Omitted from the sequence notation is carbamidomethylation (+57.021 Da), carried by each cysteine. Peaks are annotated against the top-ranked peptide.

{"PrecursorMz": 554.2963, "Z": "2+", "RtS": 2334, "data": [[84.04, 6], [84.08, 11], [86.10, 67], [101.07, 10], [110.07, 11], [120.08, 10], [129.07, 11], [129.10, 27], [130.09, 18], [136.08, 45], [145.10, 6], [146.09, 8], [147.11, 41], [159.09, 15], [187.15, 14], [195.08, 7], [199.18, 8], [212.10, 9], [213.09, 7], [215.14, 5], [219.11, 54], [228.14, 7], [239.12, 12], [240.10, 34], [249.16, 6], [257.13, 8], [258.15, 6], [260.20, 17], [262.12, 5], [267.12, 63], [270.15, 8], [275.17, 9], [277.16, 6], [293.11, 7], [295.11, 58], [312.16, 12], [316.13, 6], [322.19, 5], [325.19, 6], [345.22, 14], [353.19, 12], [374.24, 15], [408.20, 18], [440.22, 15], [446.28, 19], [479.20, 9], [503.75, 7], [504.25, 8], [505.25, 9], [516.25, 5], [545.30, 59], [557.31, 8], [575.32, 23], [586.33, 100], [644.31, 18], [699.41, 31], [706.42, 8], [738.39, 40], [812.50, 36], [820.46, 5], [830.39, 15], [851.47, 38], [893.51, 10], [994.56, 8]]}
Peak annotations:
imm(L/I)	86.10
precursor-H2O²⁺	545.30
imm(Y)	136.08
y1	147.11
y5	738.39
y6	851.47
b2-NH3	240.10
y1-H2O	129.10
y4	575.32
y3	446.28
y1-NH3	130.09
b5-H2O	644.31
y2	260.20
imm(W)	159.09
b6-H2O	830.39
b2-H2O	239.12
b3-NH3	353.19
imm(K-NH3)	84.08
a1	101.07
internal-YEW	479.20
y4-H2O	557.31
b2	257.13
internal-YE	293.11
imm(E-H2O)	84.04
internal-LY-CO	249.16
internal-EW	316.13
internal-LY	277.16
b4-NH3	516.25
Possible identities:
* QQLYEWLK: 99%
Modified residues: none | Theoretical neutral mass: 1106.5760 Da | Error: +1.8 ppm | Matched intensity: 49% | Precursor neutral mass: 1106.578 Da
Further peaks fit a co-eluting peptide: YMLIPDVQK, charge 2, m/z 553.80; its peaks: y2 275.17, b2 295.11, y3 374.24, b3 408.20, y5 586.33, y6 699.41, y7 812.50

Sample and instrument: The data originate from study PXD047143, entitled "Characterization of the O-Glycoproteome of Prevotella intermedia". Sample: Prevotella intermedia ATCC 25611 = DSM 20706. Recorded for this sample: strain: ATCC 25611. Proteins were subjected to digestion with trypsin. Acquisition was done on Orbitrap Fusion Lumos.